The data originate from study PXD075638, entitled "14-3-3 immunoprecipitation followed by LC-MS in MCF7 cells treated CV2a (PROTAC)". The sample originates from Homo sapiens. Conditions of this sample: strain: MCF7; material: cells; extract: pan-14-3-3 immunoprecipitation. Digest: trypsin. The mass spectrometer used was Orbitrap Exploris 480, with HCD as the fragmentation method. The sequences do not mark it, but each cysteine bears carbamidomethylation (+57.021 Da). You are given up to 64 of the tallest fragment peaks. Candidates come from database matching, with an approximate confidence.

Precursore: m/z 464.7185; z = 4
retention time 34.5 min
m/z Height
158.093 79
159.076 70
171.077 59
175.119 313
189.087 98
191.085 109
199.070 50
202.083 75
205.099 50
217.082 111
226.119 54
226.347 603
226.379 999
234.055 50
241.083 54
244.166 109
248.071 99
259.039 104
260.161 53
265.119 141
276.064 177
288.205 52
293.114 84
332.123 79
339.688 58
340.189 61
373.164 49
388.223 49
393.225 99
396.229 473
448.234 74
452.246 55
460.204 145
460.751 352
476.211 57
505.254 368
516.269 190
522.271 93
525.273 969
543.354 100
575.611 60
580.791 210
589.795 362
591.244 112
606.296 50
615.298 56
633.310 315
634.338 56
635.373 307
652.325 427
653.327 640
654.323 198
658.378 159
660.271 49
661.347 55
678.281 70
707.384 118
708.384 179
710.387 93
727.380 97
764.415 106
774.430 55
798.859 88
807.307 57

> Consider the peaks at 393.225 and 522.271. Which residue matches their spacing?
Gap: 129.046 | Match: glutamate (E) | Residue mass: 129.043

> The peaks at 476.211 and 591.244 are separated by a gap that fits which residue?
The spacing of 115.033 matches aspartate (D), whose residue mass is 115.027.

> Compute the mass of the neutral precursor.
Take the m/z, subtract 1.00728, multiply what remains by 4, and you get 1854.845 Da.

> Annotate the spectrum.
175.12 y1 +R, 393.23 y3 +AF, 522.27 y4 +E, 339.69 y5 2+ +R, 396.23 y6 2+ +I, 460.75 y7 2+ +E, 525.27 y8 2+ +E, 589.80 y9 2+ +E, 633.31 y10 2+ +S, 798.86 y13 2+ +DTD, 575.61 y14 3+ +K, 476.21 b4, 591.24 b5 +D, 678.28 b6 +S, 158.09 y1-NH3, 661.35 y5-NH3, 774.43 y6-NH3, 516.27 y8-H2O 2+, 580.79 y9-H2O 2+, 660.27 b6-H2O, 460.20 internal-KDTD

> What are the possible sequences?
MKDTDSEEEIREAFR
Estimated probability: 0.99

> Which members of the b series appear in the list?
b4, b5 and b6.